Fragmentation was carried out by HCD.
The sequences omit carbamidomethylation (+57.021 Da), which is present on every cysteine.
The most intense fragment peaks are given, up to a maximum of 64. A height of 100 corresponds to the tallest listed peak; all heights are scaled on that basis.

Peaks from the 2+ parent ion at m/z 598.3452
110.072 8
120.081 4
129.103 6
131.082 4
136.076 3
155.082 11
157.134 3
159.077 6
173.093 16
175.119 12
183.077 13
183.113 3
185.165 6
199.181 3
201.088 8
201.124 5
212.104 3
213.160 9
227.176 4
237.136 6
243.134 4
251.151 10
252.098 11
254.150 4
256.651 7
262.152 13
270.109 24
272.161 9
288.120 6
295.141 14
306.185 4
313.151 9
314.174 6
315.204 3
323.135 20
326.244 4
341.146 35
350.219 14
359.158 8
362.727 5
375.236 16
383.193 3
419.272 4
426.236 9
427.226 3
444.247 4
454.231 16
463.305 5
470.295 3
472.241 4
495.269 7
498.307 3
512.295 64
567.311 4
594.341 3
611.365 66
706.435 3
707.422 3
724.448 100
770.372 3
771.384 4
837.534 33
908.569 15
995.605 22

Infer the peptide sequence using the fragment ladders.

The neutral mass calculated from the precursor m/z 598.3452 and charge 2+ is 1194.676 Da.

Beginning at water plus a proton (19.018), read the y ions from the C-terminus:
y1 175.119: +156.101 = R
y2 262.152: +87.033 = S
y3 375.236: +113.084 = L/I
y4 512.295: +137.059 = H
y5 611.365: +99.070 = V
y6 724.448: +113.083 = L/I
y7 837.534: +113.086 = L/I
y8 908.569: +71.035 = A
y9 995.605: +87.036 = S
Subtract the last y ion from the whole peptide (MH+): 200.08 = perhaps A + E (order unknown)

b ions in order from the N-terminus, measured from a proton (1.007):
b2 201.088: +200.081 = perhaps A + E (order unknown)
b3 288.120: +87.032 = S
b4 359.158: +71.038 = A
b5 472.241: +113.083 = L/I

Putting the steps together: [200.081]SALLVHLSR. This is not a full sequence. I and L are not distinguished.

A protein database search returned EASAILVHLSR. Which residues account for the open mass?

200.081: EA, 200.080 by calculation
Peptide mass: 1194.672 Da (calculated).

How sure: very strong
Explained peaks: 175.119 [y1] | 262.152 [y2] | 375.236 [y3] | 512.295 [y4] | 611.365 [y5] | 306.185 [y5++] | 724.448 [y6] | 362.727 [y6++] | 837.534 [y7] | 419.272 [y7++] | 908.569 [y8] | 995.605 [y9] | 498.307 [y9++] | 201.088 [b2] | 288.120 [b3] | 359.158 [b4] | 472.241 [b5] | 495.269 [y4-NH3] | 594.341 [y5-NH3] | 706.435 [y6-H2O] | 707.422 [y6-NH3] | 183.077 [b2-H2O] | 270.109 [b3-H2O] | 341.146 [b4-H2O] | 454.231 [b5-H2O] | 567.311 [b6-H2O] | 173.093 [a2] | 444.247 [a5] | 131.082 [internal AS-CO] | 159.077 [internal AS] | 183.113 [internal LS-H2O] | 185.165 [internal LV-CO] | 199.181 [internal IL-CO] | 201.124 [internal LS] | 213.160 [internal LV] | 227.176 [internal IL] | 237.136 [internal VH] | 251.151 [internal HL] | 254.150 [internal SAI-H2O] | 272.161 [internal SAI] | 326.244 [internal ILV] | 350.219 [internal LVH] | 463.305 [internal ILVH] | 110.072 [imm H]